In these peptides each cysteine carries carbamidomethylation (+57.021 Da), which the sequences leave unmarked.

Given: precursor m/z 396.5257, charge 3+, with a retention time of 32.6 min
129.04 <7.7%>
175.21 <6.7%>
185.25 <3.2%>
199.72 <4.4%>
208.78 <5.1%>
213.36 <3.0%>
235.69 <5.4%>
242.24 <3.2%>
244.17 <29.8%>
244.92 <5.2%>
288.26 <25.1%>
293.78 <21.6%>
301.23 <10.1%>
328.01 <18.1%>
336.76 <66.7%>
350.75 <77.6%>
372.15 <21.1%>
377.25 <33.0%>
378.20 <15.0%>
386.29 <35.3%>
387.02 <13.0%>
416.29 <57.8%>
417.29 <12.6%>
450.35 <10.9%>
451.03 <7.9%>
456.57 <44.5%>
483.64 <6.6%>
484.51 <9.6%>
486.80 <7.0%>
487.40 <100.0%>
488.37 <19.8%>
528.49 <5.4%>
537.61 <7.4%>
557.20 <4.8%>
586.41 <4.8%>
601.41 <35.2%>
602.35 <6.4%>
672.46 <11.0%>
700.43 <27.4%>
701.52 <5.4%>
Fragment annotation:
175.21	y1
244.17	b2
293.78	y5 2+
372.15	b3
386.29	y3
450.35	b8 2+
487.40	y4
488.37	y4 isotope
537.61	y9 2+
586.41	y5
Rank 1: NEQETVTPNR
P(correct): 99%
Also possible: n/a
Mods: none; Formula: C47H78N16O20; Error: -2.2 ppm; Matched intensity: 32%; Backbone bonds with an ion: 8 of 9; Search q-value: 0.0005; Neutral mass: 1186.555 Da

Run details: Proteins were cut into peptides with trypsin. Expect fragment mass errors of up to 0.5 m/z.